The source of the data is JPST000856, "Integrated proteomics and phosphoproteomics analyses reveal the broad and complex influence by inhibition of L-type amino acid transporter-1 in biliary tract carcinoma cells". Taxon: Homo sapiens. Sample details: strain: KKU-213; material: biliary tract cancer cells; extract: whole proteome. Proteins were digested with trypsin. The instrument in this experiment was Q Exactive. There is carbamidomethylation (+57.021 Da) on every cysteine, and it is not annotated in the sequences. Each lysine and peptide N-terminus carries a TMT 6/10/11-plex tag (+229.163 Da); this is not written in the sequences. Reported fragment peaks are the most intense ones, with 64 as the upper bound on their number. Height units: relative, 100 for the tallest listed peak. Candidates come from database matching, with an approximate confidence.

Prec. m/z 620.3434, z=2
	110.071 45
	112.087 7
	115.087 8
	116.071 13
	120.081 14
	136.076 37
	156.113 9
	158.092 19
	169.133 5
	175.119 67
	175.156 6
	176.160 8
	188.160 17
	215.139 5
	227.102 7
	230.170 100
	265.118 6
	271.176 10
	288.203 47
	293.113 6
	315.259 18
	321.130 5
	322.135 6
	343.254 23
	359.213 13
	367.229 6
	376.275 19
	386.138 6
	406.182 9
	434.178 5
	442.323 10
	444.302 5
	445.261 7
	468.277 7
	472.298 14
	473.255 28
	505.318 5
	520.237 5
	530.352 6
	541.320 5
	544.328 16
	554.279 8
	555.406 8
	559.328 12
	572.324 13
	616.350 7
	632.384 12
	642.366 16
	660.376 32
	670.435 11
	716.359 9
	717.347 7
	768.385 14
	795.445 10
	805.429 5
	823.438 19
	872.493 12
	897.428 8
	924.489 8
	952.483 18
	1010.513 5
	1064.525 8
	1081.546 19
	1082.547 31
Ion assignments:
y1+ 175.119
y2+ 288.203
y6+ 768.385
y7+ 897.428
b1+ 343.254
b2+ 472.298
b3+ 559.328
b4+ 660.376
b5+ 823.438
b6+ 952.483
y1-NH3+ 158.092
y2-NH3+ 271.176
b3-H2O+ 541.320
b4-H2O+ 642.366
b5-H2O+ 805.429
a1+ 315.259
a2+ 444.302
a4+ 632.384
a5+ 795.445
a6+ 924.489
R-NH3 immonium 112.087
Y immonium 136.076
whole tag 230.170
Interpretation: LESTYEIR
Assignment confidence: high
PTMs: only the fixed ones
Theoretical neutral mass: 1238.6710 Da
Intensity explained: 54%
Bonds covered: 7 of 7
Apparently also in the isolation window: IVLDSDAAEYGGHQR, 3+, precursor 620.65. Ions: b2+ 442.323, y5+ 554.279, b3+ 555.406, b4+ 670.435, y6+ 717.347, b6+ 872.493